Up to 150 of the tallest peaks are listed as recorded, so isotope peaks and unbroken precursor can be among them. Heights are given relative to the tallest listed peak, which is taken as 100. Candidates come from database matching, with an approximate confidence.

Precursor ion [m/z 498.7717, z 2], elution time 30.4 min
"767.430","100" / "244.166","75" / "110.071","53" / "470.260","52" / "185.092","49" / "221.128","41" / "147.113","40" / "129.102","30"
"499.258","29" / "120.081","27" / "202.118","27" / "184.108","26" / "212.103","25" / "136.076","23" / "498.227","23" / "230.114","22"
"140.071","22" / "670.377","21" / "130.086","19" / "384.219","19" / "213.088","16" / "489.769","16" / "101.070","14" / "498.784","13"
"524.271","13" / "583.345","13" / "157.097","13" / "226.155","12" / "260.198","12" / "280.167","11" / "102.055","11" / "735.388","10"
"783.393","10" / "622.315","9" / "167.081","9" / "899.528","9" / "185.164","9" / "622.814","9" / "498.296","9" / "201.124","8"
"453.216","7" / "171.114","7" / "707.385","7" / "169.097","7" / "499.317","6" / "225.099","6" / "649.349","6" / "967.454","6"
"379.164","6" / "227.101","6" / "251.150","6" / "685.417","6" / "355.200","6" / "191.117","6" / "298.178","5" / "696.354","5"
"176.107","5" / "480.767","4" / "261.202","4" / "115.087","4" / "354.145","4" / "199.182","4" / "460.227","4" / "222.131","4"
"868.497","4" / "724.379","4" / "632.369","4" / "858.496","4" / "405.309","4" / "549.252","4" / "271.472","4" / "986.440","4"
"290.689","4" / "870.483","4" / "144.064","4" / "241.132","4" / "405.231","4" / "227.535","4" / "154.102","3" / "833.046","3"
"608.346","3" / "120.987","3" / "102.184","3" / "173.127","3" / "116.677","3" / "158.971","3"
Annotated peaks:
- a1, 101.070
- immonium E, 102.055
- y1-H2O, 129.102
- y1-NH3, 130.086
- y1, 147.113
- int PS-CO, 157.097
- int PS-H2O, 167.081
- int SL-CO, 173.127
- int PS, 185.092
- int SL, 201.124
- a2, 202.118
- b2-H2O, 212.103
- b2-NH3, 213.088
- y2-H2O, 226.155
- int PE, 227.101
- b2, 230.114
- y2, 244.166
- int PSL-H2O, 280.167
- int PSL, 298.178
- y3-H2O, 355.200
- y7++, 384.219
- y4, 470.260
- prec-H2O++, 489.769
- int PSLPE, 524.271
- y5, 583.345
- y6, 670.377
- y7, 767.430
Match: QTPSLPEPK
Confidence: firm
PTMs: none; Calculated monoisotopic mass: 995.5288 Da; Error: +0.1 ppm; Matched intensity: 55%; Backbone bonds with an ion: 6 of 8; Source protein: Tight junction protein 1 (TJP1, Q07157); Species: Homo sapiens; Measured neutral mass: 995.529 Da; Order taken from the database: Q1-T2, P6-E7

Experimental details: Organism of origin: Homo sapiens. Digested with trypsin. Ions fragmented via HCD.